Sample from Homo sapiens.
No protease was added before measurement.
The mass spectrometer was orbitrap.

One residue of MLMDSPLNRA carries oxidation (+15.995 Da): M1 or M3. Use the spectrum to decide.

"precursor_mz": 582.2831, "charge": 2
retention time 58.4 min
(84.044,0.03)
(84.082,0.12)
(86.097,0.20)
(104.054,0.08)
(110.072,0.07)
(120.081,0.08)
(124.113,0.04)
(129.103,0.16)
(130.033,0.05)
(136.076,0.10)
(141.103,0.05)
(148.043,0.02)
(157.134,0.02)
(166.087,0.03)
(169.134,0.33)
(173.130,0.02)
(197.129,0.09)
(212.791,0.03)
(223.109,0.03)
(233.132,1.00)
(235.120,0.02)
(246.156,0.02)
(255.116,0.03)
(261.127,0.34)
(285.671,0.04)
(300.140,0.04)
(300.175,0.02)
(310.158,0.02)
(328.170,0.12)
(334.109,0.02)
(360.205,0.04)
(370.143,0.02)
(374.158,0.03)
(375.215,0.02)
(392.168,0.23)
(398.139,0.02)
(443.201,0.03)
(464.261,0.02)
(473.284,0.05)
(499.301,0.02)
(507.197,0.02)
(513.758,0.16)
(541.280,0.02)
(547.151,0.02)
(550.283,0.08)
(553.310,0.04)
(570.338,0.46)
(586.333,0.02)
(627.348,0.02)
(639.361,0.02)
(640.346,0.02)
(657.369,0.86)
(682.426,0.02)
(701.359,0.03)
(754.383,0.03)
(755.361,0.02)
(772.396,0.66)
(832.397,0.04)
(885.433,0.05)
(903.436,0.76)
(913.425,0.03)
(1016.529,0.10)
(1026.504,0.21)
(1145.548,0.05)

There is a fit between b2 at 261.127, y8 at 903.436 and y9 at 1016.529 and M1, and none between b2 at 261.127, y8 at 903.436 and y9 at 1016.529 and M3. M(ox)LMDSPLNRA, modified at M1.

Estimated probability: 0.99
Fragment matches:
86.097: Imm-L/I
104.054: Imm-M
197.129: b2-CH4SO
233.132: a2
246.156: y2
261.127: b2
285.671: y5(2+)
328.170: b3-CH4SO
334.109: int. MDS
374.158: b3-H2O
392.168: b3
473.284: y4
507.197: b4
550.283: precursor-CH4SO(2+)
553.310: y5-NH3
570.338: y5
639.361: y6-H2O
640.346: y6-NH3
657.369: y6
754.383: y7-H2O
772.396: y7
885.433: y8-H2O
903.436: y8
1016.529: y9